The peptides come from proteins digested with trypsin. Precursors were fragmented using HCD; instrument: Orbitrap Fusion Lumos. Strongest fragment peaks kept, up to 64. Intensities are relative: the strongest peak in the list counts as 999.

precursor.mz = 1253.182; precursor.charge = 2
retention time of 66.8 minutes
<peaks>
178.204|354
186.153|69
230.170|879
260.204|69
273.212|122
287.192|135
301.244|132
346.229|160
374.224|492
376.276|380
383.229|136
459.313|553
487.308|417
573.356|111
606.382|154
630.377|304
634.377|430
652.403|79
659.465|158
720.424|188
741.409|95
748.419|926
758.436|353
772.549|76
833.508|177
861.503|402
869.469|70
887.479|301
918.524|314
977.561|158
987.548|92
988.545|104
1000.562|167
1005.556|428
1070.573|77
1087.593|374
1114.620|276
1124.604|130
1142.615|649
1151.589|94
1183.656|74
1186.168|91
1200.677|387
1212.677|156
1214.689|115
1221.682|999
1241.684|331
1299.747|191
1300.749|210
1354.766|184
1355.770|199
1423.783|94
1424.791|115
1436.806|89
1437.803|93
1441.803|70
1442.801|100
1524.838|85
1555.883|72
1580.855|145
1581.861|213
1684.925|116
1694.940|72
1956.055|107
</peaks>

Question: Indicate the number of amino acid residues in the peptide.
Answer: It contains 19 residues.

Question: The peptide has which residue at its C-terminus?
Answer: That is lysine (K).

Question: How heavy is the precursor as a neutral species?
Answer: 2504.349 Da; that is (m/z − 1.00728) times 2.

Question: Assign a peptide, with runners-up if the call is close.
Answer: [TMT6plex]-GSIFNLGSHVLSLEQGNM[Oxidation]K[TMT6plex] [very high, 99%]

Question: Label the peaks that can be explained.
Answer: 230.170 tag ion; 287.192 b1; 346.229 a2; 374.224 b2; 376.276 y1; 459.313 a3; 487.308 b3; 573.356 y3-CH4SO; 606.382 a4; 630.377 y4-CH4SO; 634.377 b4; 720.424 a5; 748.419 b5; 758.436 y5-CH4SO; 833.508 a6; 861.503 b6; 887.479 y6-CH4SO; 918.524 b7; 977.561 a8; 987.548 b8-H2O; 988.545 b8-H2O 13C; 1000.562 y7-CH4SO; 1005.556 b8; 1087.593 y8-CH4SO; 1114.620 a9; 1124.604 b9-H2O; 1142.615 b9; 1151.589 y8; 1200.677 y9-CH4SO; 1241.684 b10; 1299.747 y10-CH4SO; 1300.749 y10-CH4SO 13C; 1354.766 b11; 1355.770 b11 13C; 1423.783 b12-H2O; 1424.791 b12-H2O 13C; 1436.806 y11-CH4SO; 1437.803 y11-CH4SO 13C; 1441.803 b12; 1442.801 b12 13C; 1580.855 y13-CH4SO; 1581.861 y13-CH4SO 13C

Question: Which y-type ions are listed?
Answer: y1 and y8.

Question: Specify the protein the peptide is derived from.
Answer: Pregnancy zone protein (Pzp, Q61838), residues 502 to 520.

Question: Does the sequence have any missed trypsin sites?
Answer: No.